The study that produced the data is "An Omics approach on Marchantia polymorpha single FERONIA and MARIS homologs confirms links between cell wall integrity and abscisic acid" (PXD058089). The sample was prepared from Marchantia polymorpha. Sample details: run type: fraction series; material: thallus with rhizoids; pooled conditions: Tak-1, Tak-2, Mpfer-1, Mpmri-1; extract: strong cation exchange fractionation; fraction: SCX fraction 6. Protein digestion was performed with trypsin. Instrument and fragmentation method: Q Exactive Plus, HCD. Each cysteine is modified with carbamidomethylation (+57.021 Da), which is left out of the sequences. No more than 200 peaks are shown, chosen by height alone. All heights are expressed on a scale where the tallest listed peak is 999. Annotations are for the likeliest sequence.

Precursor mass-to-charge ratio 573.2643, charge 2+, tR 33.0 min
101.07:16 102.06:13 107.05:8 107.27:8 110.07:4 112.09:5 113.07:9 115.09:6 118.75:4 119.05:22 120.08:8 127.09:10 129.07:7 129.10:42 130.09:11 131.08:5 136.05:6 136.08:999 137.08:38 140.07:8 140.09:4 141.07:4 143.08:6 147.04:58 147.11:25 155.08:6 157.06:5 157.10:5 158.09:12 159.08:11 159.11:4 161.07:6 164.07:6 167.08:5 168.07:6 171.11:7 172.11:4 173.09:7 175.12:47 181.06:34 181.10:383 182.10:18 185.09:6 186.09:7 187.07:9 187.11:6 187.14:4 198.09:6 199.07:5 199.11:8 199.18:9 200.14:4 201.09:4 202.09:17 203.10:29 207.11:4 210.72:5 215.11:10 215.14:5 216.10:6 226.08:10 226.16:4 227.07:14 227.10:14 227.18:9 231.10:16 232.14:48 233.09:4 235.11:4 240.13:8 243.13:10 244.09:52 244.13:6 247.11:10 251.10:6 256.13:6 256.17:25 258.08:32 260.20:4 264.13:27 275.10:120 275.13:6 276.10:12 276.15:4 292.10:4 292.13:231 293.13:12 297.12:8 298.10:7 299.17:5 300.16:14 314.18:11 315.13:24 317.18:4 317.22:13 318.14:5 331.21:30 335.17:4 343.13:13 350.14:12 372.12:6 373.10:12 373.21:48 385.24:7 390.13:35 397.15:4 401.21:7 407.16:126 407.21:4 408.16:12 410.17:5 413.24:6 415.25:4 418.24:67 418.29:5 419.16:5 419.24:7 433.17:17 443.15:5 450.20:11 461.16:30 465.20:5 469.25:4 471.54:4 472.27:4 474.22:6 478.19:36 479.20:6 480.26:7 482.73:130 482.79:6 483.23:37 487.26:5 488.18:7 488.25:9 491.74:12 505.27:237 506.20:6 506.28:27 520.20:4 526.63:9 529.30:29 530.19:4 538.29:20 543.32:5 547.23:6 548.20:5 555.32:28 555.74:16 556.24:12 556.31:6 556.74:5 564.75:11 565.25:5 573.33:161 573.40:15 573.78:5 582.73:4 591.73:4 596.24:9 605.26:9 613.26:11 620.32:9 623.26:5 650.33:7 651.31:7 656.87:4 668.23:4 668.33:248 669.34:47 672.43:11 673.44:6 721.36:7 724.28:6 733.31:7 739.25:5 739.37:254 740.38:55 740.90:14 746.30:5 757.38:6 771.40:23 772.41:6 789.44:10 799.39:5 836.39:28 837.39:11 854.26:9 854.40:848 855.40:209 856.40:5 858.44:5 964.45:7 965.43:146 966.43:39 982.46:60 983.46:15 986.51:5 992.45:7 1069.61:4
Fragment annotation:
175.12	y1 +R
232.14	y2 +G
331.21	y3 +V
418.24	y4 +S
505.27	y5 +S
668.33	y6 +Y
739.37	y7 +A
854.40	y8 +D
982.46	y9 +Q
491.74	y9++
292.13	b2 +YQ
407.16	b3 +D
478.19	b4 +A
158.09	y1-NH3
215.11	y2-NH3
314.18	y3-NH3
401.21	y4-NH3
487.26	y5-H2O
488.25	y5-NH3
650.33	y6-H2O
651.31	y6-NH3
721.36	y7-H2O
836.39	y8-H2O
964.45	y9-H2O
965.43	y9-NH3
482.73	y9-H2O++
275.10	b2-NH3
390.13	b3-NH3
461.16	b4-NH3
264.13	a2
564.75	p-NH3++
129.10	int. VG-CO
157.10	int. VG
159.08	int. DA-CO
159.11	int. SV-CO
187.07	int. DA
187.11	int. SV
207.11	int. AY-CO
216.10	int. QD-CO
233.09	int. YS-H2O
235.11	int. AY
244.09	int. QD
244.13	int. SVG
251.10	int. YS
315.13	int. QDA
350.14	int. DAY
101.07	immonium Q
112.09	immonium R-NH3
136.08	immonium Y
137.08	immonium Y iso1
293.13	b2 iso1
408.16	b3 iso1
419.24	y4 iso1
479.20	b4 iso1
483.23	y9-H2O++ iso1
506.28	y5 iso1
565.25	p-NH3++ iso1
669.34	y6 iso1
740.38	y7 iso1
837.39	y8-H2O iso1
855.40	y8 iso1
966.43	y9-NH3 iso1
983.46	y9 iso1
Shortlist:
* YQDAYSSVGR (0.99)
Backbone bonds with an ion: 9 of 9
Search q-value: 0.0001
Protein's organism: Marchantia polymorpha
Measured neutral mass: 1144.514 Da
Order not shown by the fragments: none